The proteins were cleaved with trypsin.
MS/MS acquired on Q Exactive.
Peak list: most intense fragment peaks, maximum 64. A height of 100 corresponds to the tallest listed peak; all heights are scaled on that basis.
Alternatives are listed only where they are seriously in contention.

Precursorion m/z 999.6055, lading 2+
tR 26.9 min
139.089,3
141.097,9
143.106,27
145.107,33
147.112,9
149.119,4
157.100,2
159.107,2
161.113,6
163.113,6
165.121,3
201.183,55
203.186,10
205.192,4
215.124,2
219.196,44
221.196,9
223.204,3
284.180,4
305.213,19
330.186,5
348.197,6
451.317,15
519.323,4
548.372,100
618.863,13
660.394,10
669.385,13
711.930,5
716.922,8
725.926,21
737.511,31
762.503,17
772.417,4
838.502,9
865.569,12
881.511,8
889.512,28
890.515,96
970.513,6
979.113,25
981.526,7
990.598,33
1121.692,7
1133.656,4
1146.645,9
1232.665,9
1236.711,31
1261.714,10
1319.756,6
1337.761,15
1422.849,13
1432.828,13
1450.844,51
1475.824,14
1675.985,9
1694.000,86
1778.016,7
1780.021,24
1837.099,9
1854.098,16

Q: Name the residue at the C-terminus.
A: The residue is lysine (K).

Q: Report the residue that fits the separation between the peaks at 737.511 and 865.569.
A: A difference of 128.058 is observed; it matches glutamine (Q), residue mass 128.059.

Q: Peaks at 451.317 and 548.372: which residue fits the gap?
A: They sit 97.055 apart, and that matches proline (P) (residue mass 97.053).

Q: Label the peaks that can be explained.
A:
451.317,y1
548.372,y2
1261.714,y8
737.511,b1
865.569,b2
1121.692,b4
1337.761,b6
669.385,b6^2+
1450.844,b7
725.926,b7^2+
1319.756,b6-H2O
1432.828,b7-H2O
716.922,b7-H2O^2+
1422.849,a7
990.598,prec-H2O^2+
305.213,intact tag

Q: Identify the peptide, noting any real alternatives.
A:
- (+304.21)-K(+304.21)QQQESLPK(+304.21) (0.99)